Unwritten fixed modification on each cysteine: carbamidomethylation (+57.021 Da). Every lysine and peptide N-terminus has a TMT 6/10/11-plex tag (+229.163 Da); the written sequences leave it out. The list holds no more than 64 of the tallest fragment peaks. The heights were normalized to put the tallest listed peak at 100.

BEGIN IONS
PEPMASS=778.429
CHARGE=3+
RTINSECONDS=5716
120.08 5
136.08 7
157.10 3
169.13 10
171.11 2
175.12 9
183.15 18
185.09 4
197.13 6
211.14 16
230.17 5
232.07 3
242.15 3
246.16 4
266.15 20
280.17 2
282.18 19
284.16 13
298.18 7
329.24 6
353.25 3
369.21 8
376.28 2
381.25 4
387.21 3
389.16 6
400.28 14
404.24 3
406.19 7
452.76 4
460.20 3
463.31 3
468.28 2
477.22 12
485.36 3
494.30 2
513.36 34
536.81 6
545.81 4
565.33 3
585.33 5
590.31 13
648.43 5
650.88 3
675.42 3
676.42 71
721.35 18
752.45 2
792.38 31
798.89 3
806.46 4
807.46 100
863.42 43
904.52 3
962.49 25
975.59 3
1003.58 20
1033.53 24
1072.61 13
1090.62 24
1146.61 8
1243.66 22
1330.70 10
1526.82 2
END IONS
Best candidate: VAIYMPVSPLAVAAMLACAR, very high
PTMs: only the fixed ones | Chemical formula: C102[13C]4H178N25[15N]O26S3 | Bonds covered: 19 of 19 | Protein's organism: Mus musculus | Precursor neutral mass: 2332.265 Da
Matched peaks: 175.12 (y1); 246.16 (y2); 406.19 (y3); 477.22 (y4); 590.31 (y5); 721.35 (y6); 792.38 (y7); 863.42 (y8); 962.49 (y9); 1033.53 (y10); 1146.61 (y11); 1243.66 (y12); 1330.70 (y13); 1526.82 (y15); 329.24 (b1); 400.28 (b2); 513.36 (b3); 676.42 (b4); 807.46 (b5); 904.52 (b6); 1003.58 (b7); 1090.62 (b8); 389.16 (y3-NH3); 460.20 (y4-NH3); 1072.61 (b8-H2O); 485.36 (a3); 648.43 (a4); 975.59 (a7); 157.10 (int SP-CO); 169.13 (int PV-CO); 171.11 (int AV); 183.15 (int PL-CO); 185.09 (int SP); 197.13 (int PV); 211.14 (int PL); 232.07 (int AC); 242.15 (int AVA); 266.15 (int PVS-H2O); 280.17 (int SPL-H2O); 282.18 (int PLA); 284.16 (int PVS); 298.18 (int SPL); 369.21 (int SPLA); 381.25 (int PLAV); 387.21 (int AAML); 494.30 (int PVSPL); 565.33 (int PVSPLA); 136.08 (imm. Y); 230.17 (whole tag)

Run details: Derived from Mus musculus. Sample details: strain: C57BL/6N; sex: male and female mixed in TMT set. The peptides come from proteins digested with trypsin. The mass spectrometer used was Orbitrap Exploris 240, with HCD as the fragmentation method.